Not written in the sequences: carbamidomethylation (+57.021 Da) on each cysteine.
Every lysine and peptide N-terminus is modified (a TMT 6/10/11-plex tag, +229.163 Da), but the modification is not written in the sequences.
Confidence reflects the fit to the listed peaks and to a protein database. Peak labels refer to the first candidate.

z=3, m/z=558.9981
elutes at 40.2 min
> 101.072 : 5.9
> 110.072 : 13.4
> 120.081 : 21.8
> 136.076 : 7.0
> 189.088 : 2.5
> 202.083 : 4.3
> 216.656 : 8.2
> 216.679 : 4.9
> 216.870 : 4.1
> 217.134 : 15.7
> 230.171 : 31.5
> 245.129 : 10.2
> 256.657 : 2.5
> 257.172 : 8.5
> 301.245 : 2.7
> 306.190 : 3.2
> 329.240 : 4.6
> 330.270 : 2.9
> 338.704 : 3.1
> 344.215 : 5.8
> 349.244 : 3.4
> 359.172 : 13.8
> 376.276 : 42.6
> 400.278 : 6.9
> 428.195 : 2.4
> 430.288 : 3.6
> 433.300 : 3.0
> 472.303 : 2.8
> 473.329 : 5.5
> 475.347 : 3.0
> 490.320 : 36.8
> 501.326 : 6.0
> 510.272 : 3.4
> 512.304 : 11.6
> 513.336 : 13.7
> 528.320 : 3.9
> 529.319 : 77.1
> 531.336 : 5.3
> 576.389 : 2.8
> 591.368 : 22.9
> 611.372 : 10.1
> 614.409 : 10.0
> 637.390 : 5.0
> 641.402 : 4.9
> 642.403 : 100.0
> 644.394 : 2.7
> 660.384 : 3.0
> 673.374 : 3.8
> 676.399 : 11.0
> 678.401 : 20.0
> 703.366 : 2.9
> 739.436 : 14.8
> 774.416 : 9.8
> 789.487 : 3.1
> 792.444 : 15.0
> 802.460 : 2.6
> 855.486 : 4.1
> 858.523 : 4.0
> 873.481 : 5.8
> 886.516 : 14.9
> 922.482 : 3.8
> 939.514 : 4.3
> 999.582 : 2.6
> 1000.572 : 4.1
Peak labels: imm Q (101.07); imm H (110.07); imm F (120.08); imm Y (136.08); whole tag (230.17); y2++ (257.17); y3++ (338.70); b1+ (344.22); y1+ (376.28); b3+ (512.30); y2+ (513.34); b4+ (611.37); y3+ (676.40); b5+ (739.44); y4+ (789.49); b7+ (999.58)
Top candidate: NPAVQFLYHK 99%
Mods: only the fixed ones; Chemical formula: C74[13C]8H125N17[15N]2O18; Explained intensity: 30%; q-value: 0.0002; From protein: E3 ubiquitin-protein ligase listerin (Ltn1, F1M9Q3); Location: 688-697; Observed mass: 1673.972 Da
Probable co-eluting peptide: VAEIPFNSTNK (3+, m/z 559.99): b2+ (400.28); y2+ (490.32); b3+ (529.32); y3+ (591.37); b4+ (642.40); y4+ (678.40); y5+ (792.44); y6+ (939.51); b7+ (1000.57)

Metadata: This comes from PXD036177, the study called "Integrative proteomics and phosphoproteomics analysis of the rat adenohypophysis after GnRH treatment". The sample comes from Rattus norvegicus. Sample conditions: material: adenohypophysis; multiplexed conditions: negative control and GnRH (gonadorelin) treated. Enzyme used for proteolysis: trypsin. These are HCD spectra acquired on Q Exactive HF.